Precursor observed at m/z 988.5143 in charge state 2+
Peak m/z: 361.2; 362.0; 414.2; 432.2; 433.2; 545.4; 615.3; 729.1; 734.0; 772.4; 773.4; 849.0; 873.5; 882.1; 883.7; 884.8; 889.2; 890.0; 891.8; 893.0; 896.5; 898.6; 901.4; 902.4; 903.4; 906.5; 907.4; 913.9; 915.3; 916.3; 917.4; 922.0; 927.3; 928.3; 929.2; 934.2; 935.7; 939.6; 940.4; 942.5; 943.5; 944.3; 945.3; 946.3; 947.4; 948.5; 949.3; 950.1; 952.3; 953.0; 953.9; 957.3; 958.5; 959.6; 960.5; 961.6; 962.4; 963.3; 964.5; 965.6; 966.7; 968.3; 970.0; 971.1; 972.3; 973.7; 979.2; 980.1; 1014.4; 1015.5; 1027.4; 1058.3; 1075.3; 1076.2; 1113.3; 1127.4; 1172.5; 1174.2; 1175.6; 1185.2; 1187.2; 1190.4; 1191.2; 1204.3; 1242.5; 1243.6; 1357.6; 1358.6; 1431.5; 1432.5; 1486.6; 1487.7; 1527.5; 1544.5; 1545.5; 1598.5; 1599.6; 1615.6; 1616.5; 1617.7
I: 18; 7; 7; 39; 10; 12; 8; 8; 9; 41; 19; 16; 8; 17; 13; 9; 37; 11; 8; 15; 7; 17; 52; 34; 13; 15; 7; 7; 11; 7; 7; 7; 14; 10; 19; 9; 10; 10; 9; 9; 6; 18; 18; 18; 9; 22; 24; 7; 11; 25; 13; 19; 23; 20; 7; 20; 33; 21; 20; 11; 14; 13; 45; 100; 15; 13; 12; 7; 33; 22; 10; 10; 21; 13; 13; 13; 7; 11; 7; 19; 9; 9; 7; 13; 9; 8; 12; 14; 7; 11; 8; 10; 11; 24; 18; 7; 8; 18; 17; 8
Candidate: VNFEEDDLLENLLATIK, probability 0.99
Calculated mass: 1975.0150 Da
Error: -0.5 ppm
Explained intensity: 37%
Bond coverage: 10 of 16
Measured neutral mass: 1975.014 Da
Residues whose order the peaks leave open: V1-E4, N11-L12, T15-K17
Explained peaks: 361.2 (y3); 414.2 (y4-H2O); 432.2 (y4); 433.2 (y4 iso1); 734.0 (b6); 772.4 (y7); 773.4 (y7 iso1); 901.4 (y8); 902.4 (y8 iso1); 944.3 (b8-H2O); 945.3 (b8-NH3); 962.4 (b8); 963.3 (b8 iso1); 979.2 (precursor-H2O++); 1014.4 (y9); 1015.5 (y9 iso1); 1058.3 (b9-NH3); 1075.3 (b9); 1076.2 (b9 iso1); 1127.4 (y10); 1204.3 (b10); 1242.5 (y11); 1243.6 (y11 iso1); 1357.6 (y12); 1431.5 (b12); 1486.6 (y13); 1527.5 (b13-NH3); 1544.5 (b13); 1545.5 (b13 iso1); 1615.6 (b14 or y14)

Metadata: The digestion used trypsin. Fragmentation | CID. MS2 resolution: low (0.5 m/z tolerance).